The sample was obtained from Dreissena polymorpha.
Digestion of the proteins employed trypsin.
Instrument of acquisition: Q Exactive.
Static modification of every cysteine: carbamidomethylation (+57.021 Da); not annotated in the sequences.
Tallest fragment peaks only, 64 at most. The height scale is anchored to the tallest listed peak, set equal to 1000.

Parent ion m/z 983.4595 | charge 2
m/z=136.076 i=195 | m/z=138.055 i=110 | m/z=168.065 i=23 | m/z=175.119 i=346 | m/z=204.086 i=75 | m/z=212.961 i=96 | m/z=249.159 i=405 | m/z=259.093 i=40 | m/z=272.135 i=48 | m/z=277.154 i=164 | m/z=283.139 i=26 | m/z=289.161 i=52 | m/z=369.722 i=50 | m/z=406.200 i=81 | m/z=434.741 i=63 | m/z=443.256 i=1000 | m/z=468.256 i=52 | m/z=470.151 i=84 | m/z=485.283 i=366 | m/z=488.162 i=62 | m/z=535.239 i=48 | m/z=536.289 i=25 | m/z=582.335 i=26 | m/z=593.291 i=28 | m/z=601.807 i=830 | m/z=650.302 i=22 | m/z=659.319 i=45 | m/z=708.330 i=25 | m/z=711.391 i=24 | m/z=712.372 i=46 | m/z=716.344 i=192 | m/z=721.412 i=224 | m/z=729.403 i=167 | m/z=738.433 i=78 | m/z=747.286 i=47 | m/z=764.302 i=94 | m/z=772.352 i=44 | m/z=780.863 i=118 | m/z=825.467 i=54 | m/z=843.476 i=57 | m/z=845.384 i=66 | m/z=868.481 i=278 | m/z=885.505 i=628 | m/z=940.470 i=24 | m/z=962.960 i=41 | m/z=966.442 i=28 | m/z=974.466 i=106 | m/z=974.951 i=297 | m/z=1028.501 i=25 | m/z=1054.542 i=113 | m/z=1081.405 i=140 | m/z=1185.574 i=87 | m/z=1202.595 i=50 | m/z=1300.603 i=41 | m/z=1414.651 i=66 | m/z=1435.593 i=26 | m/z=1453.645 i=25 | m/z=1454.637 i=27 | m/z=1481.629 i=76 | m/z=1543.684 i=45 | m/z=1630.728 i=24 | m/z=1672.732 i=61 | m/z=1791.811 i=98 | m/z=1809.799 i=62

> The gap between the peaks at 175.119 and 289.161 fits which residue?
Taking the difference yields 114.042, in agreement with asparagine (N), residue mass 114.043.

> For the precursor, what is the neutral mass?
Neutral mass: 1964.904 Da; formula: (m/z − 1.00728) × 2.

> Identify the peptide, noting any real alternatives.
YIEENDMADFPRPVNR (confident)

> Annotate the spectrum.
  136.076 imm(Y)
  175.119 y1
  249.159 a2
  259.093 int(EE)
  272.135 y2-NH3
  277.154 b2
  289.161 y2
  406.200 b3
  468.256 y4-NH3
  485.283 y4
  488.162 int(EEND)
  535.239 b4
  536.289 y9(2+)
  593.291 y10-NH3(2+)
  601.807 y10(2+)
  659.319 y11(2+)
  716.344 y12(2+)
  721.412 y6-NH3
  738.433 y6
  747.286 b6-NH3
  764.302 b6
  772.352 y13-NH3(2+)
  780.863 y13(2+)
  845.384 y14(2+)
  868.481 y7-NH3
  885.505 y7
  974.466 parent-H2O(2+)
  974.951 parent-NH3(2+)
  1054.542 y9-NH3
  1081.405 b9
  1185.574 y10-NH3
  1202.595 y10
  1300.603 y11-NH3
  1414.651 y12-NH3
  1453.645 a12
  1454.637 a12 13C
  1481.629 b12
  1543.684 y13-NH3
  1672.732 y14-NH3
  1791.811 b15

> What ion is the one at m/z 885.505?
mz=885.505; ion=y7; description=the last 7 residues (FPRPVNR), charge 1+

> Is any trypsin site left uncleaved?
Missed cleavages: none.

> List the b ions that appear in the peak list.
b2, b3, b4, b6, b9, b12 and b15.

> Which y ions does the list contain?
y1, y2, y4, y6, y7, y9, y10, y11, y12, y13 and y14.